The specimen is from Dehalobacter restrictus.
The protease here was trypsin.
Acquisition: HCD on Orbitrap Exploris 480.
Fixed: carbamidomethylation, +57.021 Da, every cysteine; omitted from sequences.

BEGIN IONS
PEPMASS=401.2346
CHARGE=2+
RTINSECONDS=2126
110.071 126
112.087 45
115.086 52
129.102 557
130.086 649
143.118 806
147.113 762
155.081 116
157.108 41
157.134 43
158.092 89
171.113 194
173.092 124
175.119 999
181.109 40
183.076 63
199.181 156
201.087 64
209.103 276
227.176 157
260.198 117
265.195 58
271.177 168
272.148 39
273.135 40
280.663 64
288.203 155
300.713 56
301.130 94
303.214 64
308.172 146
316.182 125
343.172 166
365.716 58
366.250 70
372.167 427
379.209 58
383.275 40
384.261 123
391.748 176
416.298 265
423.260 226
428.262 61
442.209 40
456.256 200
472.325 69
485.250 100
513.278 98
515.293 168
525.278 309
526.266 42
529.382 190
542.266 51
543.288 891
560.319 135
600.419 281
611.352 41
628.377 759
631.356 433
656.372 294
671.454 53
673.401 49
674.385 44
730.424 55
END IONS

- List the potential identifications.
  1. AVAHYLK (99%)

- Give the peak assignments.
  110.071 (imm(H)), 129.102 (y1-H2O), 130.086 (y1-NH3), 143.118 (a2), 147.113 (y1), 171.113 (b2), 260.198 (y2), 272.148 (y4-NH3^2+), 280.663 (y4^2+), 308.172 (internal VAH), 316.182 (y5^2+), 365.716 (y6^2+), 372.167 (internal AHY), 379.209 (b4), 423.260 (y3), 485.250 (internal AHYL), 543.288 (y4-NH3), 560.319 (y4), 631.356 (y5), 730.424 (y6)

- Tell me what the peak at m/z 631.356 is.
  That's y5 at m/z 631.356, in other words the last 5 residues (AHYLK), charge 1+.

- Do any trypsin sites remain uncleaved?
  Missed sites: 0.

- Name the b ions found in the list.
  b2 and b4.

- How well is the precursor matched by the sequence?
  m/z (calc) = 401.2345; error = +0.2 ppm.